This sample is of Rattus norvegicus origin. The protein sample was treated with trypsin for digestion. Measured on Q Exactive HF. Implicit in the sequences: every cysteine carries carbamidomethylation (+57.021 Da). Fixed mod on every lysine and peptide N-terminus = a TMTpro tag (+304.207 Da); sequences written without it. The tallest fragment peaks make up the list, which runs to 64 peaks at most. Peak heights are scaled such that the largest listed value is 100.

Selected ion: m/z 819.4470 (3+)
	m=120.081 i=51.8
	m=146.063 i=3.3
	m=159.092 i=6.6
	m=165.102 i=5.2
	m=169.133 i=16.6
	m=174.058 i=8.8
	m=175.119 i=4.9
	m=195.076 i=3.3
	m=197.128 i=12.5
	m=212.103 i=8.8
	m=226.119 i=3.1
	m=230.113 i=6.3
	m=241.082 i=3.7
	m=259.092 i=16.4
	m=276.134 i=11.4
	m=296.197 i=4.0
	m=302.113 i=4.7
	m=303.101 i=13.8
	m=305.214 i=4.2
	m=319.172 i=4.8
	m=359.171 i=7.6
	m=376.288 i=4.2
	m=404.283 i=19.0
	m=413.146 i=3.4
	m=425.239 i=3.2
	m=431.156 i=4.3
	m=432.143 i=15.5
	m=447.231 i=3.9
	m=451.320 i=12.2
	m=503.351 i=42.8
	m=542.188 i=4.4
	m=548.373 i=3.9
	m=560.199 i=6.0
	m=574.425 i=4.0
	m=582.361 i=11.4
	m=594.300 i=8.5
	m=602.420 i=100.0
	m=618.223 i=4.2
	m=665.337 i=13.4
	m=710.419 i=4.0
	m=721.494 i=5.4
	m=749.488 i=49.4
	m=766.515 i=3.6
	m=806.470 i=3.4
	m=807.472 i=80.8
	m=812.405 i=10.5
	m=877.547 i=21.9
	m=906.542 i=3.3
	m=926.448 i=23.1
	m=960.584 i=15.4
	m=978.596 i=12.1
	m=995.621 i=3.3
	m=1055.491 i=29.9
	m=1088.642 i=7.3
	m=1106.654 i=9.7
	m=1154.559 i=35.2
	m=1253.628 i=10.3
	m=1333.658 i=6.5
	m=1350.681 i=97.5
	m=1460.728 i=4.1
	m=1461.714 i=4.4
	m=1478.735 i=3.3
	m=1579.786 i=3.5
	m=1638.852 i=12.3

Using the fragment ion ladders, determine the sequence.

For the precursor at m/z 819.4470 in charge state 3+, the neutral mass is 2455.319 Da.

y ladder, read from the C-terminal end, beginning with water plus a proton (19.018):
y1 175.119: +156.101 = R
y3 319.172: +144.053 = perhaps G + S (order unknown)
y4 447.231: +128.059 = Q
y5 594.300: +147.069 = F
y6 665.337: +71.037 = A
y7 812.405: +147.068 = F
y8 926.448: +114.043 = N
y9 1055.491: +129.043 = E
y10 1154.559: +99.068 = V
y11 1253.628: +99.069 = V
y12 1350.681: +97.053 = P
y13 1478.735: +128.054 = Q
y14 1579.786: +101.051 = T
Whole peptide (MH+) minus the last y ion: 876.54 = a stretch of undetermined residues

b series | from N-terminus | start H+ (1.007):
b1 404.283: +403.276 = V with the terminal +304.21
b2 503.351: +99.068 = V
b3 602.420: +99.069 = V
b4 749.488: +147.068 = F
b5 877.547: +128.059 = Q
b6 978.596: +101.049 = T
b7 1106.654: +128.058 = Q

These steps get as far as VVVFQTQPVVENFAFQ[gap 144.053]R, leaving the gaps open.

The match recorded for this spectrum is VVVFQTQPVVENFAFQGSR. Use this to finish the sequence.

Gap 144.053 -> GS (144.053)
The peptide's calculated mass is 2455.318 Da.

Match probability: 99%
Marked peaks:
| m/z | ion |
|---|---|
| 175.119 | y1 |
| 319.172 | y3 |
| 447.231 | y4 |
| 594.300 | y5 |
| 665.337 | y6 |
| 812.405 | y7 |
| 926.448 | y8 |
| 1055.491 | y9 |
| 1154.559 | y10 |
| 1253.628 | y11 |
| 1350.681 | y12 |
| 1478.735 | y13 |
| 1579.786 | y14 |
| 404.283 | b1 |
| 503.351 | b2 |
| 602.420 | b3 |
| 749.488 | b4 |
| 877.547 | b5 |
| 978.596 | b6 |
| 1106.654 | b7 |
| 1333.658 | y12-NH3 |
| 1460.728 | y13-H2O |
| 1461.714 | y13-NH3 |
| 960.584 | b6-H2O |
| 1088.642 | b7-H2O |
| 376.288 | a1 |
| 574.425 | a3 |
| 721.494 | a4 |
| 169.133 | int. PV-CO |
| 197.128 | int. PV |
| 212.103 | int. QT-H2O |
| 226.119 | int. QP |
| 230.113 | int. QT |
| 276.134 | int. FQ |
| 296.197 | int. PVV |
| 425.239 | int. PVVE |
| 120.081 | immonium F |
| 305.214 | tag ion |